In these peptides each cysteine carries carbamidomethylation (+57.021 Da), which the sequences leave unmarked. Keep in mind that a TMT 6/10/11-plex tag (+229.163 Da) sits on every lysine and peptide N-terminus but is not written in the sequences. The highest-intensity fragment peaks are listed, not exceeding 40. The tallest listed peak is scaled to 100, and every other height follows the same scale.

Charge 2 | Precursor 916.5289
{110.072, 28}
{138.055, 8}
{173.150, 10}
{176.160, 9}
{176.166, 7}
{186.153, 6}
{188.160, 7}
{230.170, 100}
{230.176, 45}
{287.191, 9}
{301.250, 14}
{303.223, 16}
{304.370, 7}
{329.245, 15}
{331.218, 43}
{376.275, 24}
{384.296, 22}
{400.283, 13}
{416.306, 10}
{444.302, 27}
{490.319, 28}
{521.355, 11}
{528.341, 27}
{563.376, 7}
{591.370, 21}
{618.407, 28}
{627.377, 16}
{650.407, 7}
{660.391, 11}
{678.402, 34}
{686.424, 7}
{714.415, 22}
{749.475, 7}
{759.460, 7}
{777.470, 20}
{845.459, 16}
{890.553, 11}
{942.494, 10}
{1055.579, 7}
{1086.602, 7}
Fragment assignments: y1 +K = 376.275 | y2 +N = 490.319 | y3 +H = 627.377 | y4 +S = 714.415 | y6 +NN = 942.494 | y7 +I = 1055.579 | b1 +T = 331.218 | b2 +L = 444.302 | b3 +F = 591.370 | b4 +S = 678.402 | b5 +V = 777.470 | b6 +I = 890.553 | b4-H2O = 660.391 | b5-H2O = 759.460 | a1 = 303.223 | a2 = 416.306 | a3 = 563.376 | a4 = 650.407 | a5 = 749.475 | imm(H) = 110.072 | cleaved tag = 230.170
Hits:
- TLFSVINNSHNK [0.99]
Modifications: only the fixed ones
Molecular formula: C76[13C]8H136N20[15N]2O23
Monoisotopic mass: 1831.0358 Da
Precursor mass error: +4.1 ppm
Matched intensity: 63%
Backbone bonds with an ion: 10 of 11
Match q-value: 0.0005
Species: Homo sapiens
Measured neutral mass: 1831.043 Da
Stretches of unproven order: none

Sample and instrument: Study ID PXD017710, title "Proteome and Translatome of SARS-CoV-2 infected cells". Derived from Homo sapiens. Experimental condition: run type: fraction series; material: cells; fraction: 8. Protease: trypsin. The mass spectrometer used was Q Exactive HF, with HCD as the fragmentation method.